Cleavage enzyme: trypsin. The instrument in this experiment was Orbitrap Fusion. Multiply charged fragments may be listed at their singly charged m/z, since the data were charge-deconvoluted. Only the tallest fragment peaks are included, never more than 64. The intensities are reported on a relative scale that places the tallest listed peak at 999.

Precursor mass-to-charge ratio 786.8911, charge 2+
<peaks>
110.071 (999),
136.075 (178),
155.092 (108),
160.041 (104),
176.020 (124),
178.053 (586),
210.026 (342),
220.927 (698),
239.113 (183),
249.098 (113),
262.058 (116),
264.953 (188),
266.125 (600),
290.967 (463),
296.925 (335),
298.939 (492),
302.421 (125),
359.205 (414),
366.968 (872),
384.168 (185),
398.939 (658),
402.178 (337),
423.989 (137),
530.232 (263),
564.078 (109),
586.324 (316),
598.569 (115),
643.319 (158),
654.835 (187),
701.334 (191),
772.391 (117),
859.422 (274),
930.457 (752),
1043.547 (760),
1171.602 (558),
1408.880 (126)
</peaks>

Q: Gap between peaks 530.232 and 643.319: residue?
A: Observed 113.087, residue mass 113.084, matched to leucine or isoleucine (L/I).

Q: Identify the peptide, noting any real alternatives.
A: YTHQLASADNIPSR
Probability: 0.99

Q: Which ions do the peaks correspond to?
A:
imm(H) 110.071
y10 1043.547
y9 930.457
internal HQ 266.125
y11 1171.602
y3 359.205
b3 402.178
y5 586.324
y8 859.422
b4 530.232
y12++ 654.835
b3-H2O 384.168
internal TH 239.113
imm(Y) 136.075
b5 643.319
y7 772.391

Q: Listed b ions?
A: b3, b4 and b5.